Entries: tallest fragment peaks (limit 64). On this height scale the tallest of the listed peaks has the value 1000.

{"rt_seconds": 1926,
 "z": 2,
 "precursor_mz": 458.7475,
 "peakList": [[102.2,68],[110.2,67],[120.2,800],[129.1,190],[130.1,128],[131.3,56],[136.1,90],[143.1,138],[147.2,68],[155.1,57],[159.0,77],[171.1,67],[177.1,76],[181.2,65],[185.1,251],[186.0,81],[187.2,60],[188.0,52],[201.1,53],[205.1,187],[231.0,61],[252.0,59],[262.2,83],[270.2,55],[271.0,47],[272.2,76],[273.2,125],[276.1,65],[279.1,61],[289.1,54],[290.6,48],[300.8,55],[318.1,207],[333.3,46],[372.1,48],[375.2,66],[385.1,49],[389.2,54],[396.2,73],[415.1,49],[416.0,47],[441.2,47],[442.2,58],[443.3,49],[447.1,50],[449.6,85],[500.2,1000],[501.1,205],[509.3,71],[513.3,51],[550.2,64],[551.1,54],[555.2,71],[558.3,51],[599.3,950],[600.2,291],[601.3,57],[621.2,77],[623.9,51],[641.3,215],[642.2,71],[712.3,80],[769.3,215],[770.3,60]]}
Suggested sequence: FGIVGGNSR(+10) [near certain, 99%]
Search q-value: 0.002; Neutral mass: 915.480 Da; Order not fixed by the main ion series: G5-N7
Ions assigned: 177.1 = a2, 185.1 = y1, 205.1 = b2, 272.2 = y2, 318.1 = b3, 449.6 = p-H2O²⁺, 500.2 = y5, 501.1 = y5 iso1, 513.3 = b6-H2O, 599.3 = y6, 600.2 = y6 iso1, 712.3 = y7, 769.3 = y8, 770.3 = y8 iso1

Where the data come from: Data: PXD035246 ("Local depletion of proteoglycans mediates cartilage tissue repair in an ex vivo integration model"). Taxon: Sus scrofa domesticus. Recorded for this sample: material: articular cartilage explant; medium: SILAC DMEM with 10% dialyzed FBS, heavy arginine and lysine. Proteins were subjected to digestion with trypsin. Mass spectrometer: Orbitrap Fusion Lumos. Fragmentation method: HCD. Fragment m/z values are accurate only to about 0.5.